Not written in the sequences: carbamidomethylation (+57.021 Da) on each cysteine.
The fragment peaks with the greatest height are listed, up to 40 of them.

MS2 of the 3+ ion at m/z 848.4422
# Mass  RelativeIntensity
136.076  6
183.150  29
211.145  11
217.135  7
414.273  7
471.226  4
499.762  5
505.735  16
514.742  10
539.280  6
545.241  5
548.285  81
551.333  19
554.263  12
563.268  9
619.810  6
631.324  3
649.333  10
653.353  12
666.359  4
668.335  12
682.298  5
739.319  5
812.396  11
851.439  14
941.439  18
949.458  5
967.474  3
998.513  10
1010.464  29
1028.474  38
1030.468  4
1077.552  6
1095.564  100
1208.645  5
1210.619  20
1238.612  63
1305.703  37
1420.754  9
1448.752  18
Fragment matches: 414.273 [y4], 551.333 [y5 +H], 666.359 [y6 +D], 851.439 [y8 +GQ], 998.513 [y9 +F], 499.762 [y9++], 1095.564 [y10 +P], 1208.645 [y11 +I], 1305.703 [y12 +P], 653.353 [y12++], 548.285 [b4], 649.333 [b5 +T], 812.396 [b6 +Y], 941.439 [b7 +E], 471.226 [b7++], 1028.474 [b8 +S], 514.742 [b8++], 563.268 [b9++ +P], 1238.612 [b10 +L], 619.810 [b10++], 668.335 [b11++ +P], 1448.752 [b12 +I], 1077.552 [y10-H2O], 539.280 [y10-H2O++], 631.324 [b5-H2O], 1010.464 [b8-H2O], 505.735 [b8-H2O++], 554.263 [b9-H2O++], 1210.619 [a10], 1420.754 [a12], 183.150 [int PL-CO], 211.145 [int PL], 545.241 [int PFGQD], 682.298 [int PFGQDH], 136.076 [Y immonium]
Top hit: RVYETYESPLPIPFGQDHGPLK (confidence 0.99)
PTMs: none | Molecular formula: C118H175N29O34 | Calculated monoisotopic mass: 2542.2856 Da | Explained intensity: 96% | Residues the ladder does not order: R1-E4, G15-Q16, G19-K22

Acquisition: The sample was taken from Homo sapiens. The protein sample was treated with trypsin for digestion. The fragmentation method was HCD.